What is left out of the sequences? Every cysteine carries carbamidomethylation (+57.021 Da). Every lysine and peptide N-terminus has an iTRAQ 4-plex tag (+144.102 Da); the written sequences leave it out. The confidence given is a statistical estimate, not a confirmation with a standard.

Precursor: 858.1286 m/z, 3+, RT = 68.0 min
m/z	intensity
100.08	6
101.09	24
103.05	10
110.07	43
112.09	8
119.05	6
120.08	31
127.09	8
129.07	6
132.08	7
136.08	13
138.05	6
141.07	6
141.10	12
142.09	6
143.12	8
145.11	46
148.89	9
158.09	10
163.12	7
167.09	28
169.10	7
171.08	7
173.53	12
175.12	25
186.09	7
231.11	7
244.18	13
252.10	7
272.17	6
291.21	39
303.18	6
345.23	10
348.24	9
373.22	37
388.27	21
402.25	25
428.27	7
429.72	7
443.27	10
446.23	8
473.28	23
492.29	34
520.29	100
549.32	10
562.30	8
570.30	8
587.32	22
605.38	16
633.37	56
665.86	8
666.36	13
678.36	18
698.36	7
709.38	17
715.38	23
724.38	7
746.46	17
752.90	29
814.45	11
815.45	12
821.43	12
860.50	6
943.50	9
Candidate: VEFLLNAHSSKDEVQNAVQR
How sure: 99%
PTMs: only the fixed ones
Calculated mass: 2571.3649 Da
Precursor error: -0.4 ppm
Species: Homo sapiens
Residues whose order the peaks leave open: K11-D12
Ion assignments:
  175.12 y1
  303.18 y2
  402.25 y3
  473.28 y4
  587.32 y5
  715.38 y6
  814.45 y7
  943.50 y8
  665.86 y10++
  709.38 y11++
  752.90 y12++
  821.43 y13++
  244.18 b1
  373.22 b2
  520.29 b3
  633.37 b4
  746.46 b5
  860.50 b6
  815.45 b12++
  158.09 y1-NH3
  570.30 y5-NH3
  698.36 y6-NH3
  345.23 a2
  492.29 a3
  605.38 a4
  562.30 internal SSKD
  110.07 imm. H
  112.09 imm. R-NH3
  120.08 imm. F
  145.11 tag ion

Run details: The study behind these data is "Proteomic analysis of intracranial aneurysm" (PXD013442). Species of origin: Homo sapiens. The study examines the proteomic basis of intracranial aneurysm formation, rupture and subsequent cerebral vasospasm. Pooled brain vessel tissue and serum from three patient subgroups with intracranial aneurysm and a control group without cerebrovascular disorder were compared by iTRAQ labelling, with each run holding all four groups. The sample: material: brain vessel tissue; groups in itraq mix: control and three intracranial aneurysm subgroups (pooled). The protein sample was treated with trypsin for digestion. Precursors were fragmented using HCD; instrument: LTQ Orbitrap.